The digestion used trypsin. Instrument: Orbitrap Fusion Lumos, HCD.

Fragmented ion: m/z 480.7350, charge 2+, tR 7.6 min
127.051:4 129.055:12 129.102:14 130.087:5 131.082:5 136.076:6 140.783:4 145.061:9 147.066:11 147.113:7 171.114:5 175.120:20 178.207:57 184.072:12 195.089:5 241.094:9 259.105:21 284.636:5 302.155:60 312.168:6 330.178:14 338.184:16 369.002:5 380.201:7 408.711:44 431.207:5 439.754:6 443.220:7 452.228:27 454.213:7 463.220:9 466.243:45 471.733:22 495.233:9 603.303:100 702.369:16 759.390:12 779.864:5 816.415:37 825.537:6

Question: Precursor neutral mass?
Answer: 959.455 Da, obtained as 2 × (m/z − 1.00728).

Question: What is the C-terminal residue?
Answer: Arginine (R)

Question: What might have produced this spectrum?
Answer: GSGGVHQYR
Certainty: 0.99

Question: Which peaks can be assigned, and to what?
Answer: 603.303 = y4; 302.155 = y4++; 466.243 = y3; 408.711 = y7++; 816.415 = y7; 452.228 = y8++; 471.733 = parent-H2O++; 259.105 = b4; 175.120 = y1; 702.369 = y5; 338.184 = y2; 184.072 = b3-H2O; 759.390 = y6; 241.094 = b4-H2O; 145.061 = b2; 495.233 = b6; 380.201 = y6++; 443.220 = y8-H2O++; 136.076 = imm. Y; 127.051 = b2-H2O

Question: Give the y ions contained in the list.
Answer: y1, y2, y3, y4, y5, y6, y7 and y8.

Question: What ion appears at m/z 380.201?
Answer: That's y6++ at m/z 380.201, in other words the last 6 residues (GVHQYR), charge 2+.

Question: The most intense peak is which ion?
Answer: You are looking at y4 at m/z 603.303, which corresponds to the last 4 residues (HQYR), charge 1+.

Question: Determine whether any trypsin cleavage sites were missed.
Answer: Zero missed sites.